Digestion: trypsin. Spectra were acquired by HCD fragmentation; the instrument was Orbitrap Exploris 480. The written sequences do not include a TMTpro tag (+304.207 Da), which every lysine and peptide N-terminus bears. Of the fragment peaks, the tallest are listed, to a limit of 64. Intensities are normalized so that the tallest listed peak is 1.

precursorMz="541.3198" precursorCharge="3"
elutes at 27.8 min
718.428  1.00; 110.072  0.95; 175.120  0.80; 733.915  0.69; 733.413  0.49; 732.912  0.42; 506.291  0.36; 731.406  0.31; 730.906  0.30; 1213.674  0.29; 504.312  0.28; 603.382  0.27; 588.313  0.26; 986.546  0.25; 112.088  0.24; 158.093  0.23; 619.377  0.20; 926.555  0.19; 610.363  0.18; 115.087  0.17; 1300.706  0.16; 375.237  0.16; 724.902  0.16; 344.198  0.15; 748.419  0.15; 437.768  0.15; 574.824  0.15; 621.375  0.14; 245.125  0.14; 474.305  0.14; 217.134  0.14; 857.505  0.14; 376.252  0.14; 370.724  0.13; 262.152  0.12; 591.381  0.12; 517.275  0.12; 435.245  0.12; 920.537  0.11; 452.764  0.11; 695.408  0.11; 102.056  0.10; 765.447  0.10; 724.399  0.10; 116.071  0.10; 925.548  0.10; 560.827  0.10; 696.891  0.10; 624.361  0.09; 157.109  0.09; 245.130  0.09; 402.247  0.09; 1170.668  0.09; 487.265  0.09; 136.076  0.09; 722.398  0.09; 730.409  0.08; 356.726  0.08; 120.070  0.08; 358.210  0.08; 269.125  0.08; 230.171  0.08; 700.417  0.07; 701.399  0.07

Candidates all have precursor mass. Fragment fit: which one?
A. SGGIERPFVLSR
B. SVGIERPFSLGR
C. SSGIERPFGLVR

SGGIERPFVLSR, choice A. Compare the matched b and y ions: 13 for A, 1 for B and 1 for C.

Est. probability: 0.99
Fragment assignments:
102.056,imm E
112.088,imm R-NH3
157.109,y1-H2O
158.093,y1-NH3
175.120,y1
245.125,y2-NH3
262.152,y2
344.198,int PFV
358.210,y3-NH3
375.237,y3
437.768,y7 2+
452.764,b6 2+
474.305,y4
506.291,b3
574.824,b8 2+
591.381,a4
619.377,b4
621.375,y5
624.361,b9 2+
700.417,y6-H2O
701.399,y6-NH3
718.428,y6
730.409,b5-H2O
748.419,b5
857.505,y7-NH3
986.546,y8-NH3
1213.674,y11-NH3